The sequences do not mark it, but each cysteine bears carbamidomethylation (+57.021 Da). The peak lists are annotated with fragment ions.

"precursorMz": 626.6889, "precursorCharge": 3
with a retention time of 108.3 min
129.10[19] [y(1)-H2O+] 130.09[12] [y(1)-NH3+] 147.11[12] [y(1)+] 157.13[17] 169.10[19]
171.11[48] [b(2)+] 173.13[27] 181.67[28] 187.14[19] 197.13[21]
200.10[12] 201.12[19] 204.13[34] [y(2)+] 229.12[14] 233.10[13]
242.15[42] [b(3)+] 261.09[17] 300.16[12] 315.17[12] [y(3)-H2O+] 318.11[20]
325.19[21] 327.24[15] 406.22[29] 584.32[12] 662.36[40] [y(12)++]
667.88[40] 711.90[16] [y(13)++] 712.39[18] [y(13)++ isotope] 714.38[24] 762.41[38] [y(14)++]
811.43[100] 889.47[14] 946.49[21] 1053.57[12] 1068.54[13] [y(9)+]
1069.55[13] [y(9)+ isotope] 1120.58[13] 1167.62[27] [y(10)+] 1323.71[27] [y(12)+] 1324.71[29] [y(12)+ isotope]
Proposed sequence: LGALTVGVVTRPFSFEGK (confidence 0.99)
Calculated mass: 1877.0411 Da | Share of listed intensity explained: 43% | Bonds covered: 9 of 17 | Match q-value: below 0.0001 | Protein match: Cell division protein FtsZ (ftsZ, P9WN95) | Location: 121-138 | Species: Mycobacterium tuberculosis | Precursor neutral mass: 1877.045 Da | Residues whose order the peaks leave open: L1-G2, G7-V8, T10-E16

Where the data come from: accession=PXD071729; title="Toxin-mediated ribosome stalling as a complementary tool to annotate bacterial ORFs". Sample origin: Mycobacterium tuberculosis H37Rv. Peptides were generated by digestion with trypsin. Analysis was carried out on Orbitrap Eclipse.